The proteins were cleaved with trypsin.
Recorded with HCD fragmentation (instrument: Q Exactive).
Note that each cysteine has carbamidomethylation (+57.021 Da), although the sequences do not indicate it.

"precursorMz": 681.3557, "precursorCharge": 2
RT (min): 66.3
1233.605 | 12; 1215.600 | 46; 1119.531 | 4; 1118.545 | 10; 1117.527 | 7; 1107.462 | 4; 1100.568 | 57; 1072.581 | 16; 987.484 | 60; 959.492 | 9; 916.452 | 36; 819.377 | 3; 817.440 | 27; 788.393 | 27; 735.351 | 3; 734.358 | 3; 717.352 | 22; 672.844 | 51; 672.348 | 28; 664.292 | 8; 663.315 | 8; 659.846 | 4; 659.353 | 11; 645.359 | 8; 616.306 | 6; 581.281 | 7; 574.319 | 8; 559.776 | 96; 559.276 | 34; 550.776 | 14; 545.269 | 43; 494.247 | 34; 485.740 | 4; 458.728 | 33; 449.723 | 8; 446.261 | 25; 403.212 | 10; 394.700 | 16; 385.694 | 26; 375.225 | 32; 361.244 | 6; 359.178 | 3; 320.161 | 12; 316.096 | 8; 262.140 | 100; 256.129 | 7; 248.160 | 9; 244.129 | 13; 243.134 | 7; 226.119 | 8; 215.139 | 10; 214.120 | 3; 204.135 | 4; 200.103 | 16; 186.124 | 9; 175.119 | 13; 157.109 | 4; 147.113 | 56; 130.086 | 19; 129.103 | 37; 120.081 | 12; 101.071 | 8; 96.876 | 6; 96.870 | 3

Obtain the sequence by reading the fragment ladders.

The neutral mass of the precursor (m/z 681.3557, 2+) is 1360.697 Da.

y series, read from the C-terminus, beginning at water plus a proton (19.018):
y1 147.113: +128.095 = K
y2 262.140: +115.027 = D
y3 375.225: +113.085 = L/I
y4 446.261: +71.036 = A
y5 574.319: +128.058 = Q
y6 645.359: +71.040 = A
y8 817.440: +172.081 = tentatively A + T, order unknown
Subtract the last y ion from the whole peptide (MH+): 544.26 = an unassigned stretch

b series, read from the N-terminus, beginning at a proton (1.007):
b? 545.269: +544.262 = an unassigned stretch
b? 616.306: +71.037 = A
b? 717.352: +101.046 = T
b? 788.393: +71.041 = A
b? 916.452: +128.059 = Q
b? 987.484: +71.032 = A
b? 1100.568: +113.084 = L/I
b? 1215.600: +115.032 = D
Interval from the last b ion to the full peptide (MH+ less H2O): 128.09 = K

Result: {544.262}ATAQALDK, incomplete where a mass is shown. Each L may be isoleucine.

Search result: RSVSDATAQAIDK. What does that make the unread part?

Gap 544.262 -> RSVSD (544.261)
Peptide mass: 1360.695 Da (calculated).

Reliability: 0.99
Peak identities:
y2	262.140
b10	987.484
b11	1100.568
y1	147.113
prec-NH3^2	672.844
b12	1215.600
b5	545.269
y1-H2O	129.103
b9	916.452
b10^2	494.247
b9^2	458.728
y3	375.225
prec-H2O^2	672.348
b8	788.393
y8	817.440
b8-H2O^2	385.694
y4	446.261
b7	717.352
y1-NH3	130.086
b8^2	394.700
AQ internal	200.103
a11	1072.581
y11-H2O^2	550.776
y2-H2O	244.129
a10	959.492
b9-H2O^2	449.723
imm(Q)	101.071
y5	574.319
y6	645.359
b6	616.306
b10-NH3^2	485.740
b7^2	359.178